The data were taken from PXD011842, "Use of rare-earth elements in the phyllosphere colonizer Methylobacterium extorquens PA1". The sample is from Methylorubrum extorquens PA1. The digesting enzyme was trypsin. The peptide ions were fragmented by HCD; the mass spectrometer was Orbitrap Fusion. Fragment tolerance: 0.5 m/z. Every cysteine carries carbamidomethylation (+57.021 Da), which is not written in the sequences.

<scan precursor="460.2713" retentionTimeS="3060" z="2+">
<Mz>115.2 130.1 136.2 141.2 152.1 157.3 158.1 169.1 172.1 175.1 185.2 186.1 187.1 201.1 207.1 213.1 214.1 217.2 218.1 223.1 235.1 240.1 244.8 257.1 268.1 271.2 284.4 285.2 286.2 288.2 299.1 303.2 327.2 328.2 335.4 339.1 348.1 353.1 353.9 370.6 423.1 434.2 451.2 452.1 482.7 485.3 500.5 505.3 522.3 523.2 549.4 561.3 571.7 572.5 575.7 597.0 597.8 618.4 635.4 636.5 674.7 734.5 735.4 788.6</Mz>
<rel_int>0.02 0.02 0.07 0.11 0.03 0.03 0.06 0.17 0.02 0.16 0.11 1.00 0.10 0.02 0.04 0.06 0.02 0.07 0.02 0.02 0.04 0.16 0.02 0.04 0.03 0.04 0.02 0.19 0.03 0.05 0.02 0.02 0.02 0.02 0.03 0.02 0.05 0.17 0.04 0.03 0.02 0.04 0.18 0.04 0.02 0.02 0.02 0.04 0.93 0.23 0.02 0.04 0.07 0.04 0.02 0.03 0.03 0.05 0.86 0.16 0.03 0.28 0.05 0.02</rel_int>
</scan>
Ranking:
1) ANVIAYLR 99%
Modifications: none
Monoisotopic mass: 918.5287 Da
Explained intensity: 68%
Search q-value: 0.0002
Neutral mass: 918.528 Da
Ion assignments:
* 136.2 = imm(Y)
* 169.1 = b2-NH3
* 175.1 = y1
* 186.1 = b2
* 268.1 = b3-NH3
* 271.2 = y2-NH3
* 285.2 = b3
* 288.2 = y2
* 434.2 = y3-NH3
* 505.3 = y4-NH3
* 522.3 = y4
* 523.2 = y4 13C
* 618.4 = y5-NH3
* 635.4 = y5
* 636.5 = y5 13C
* 734.5 = y6
* 735.4 = y6 13C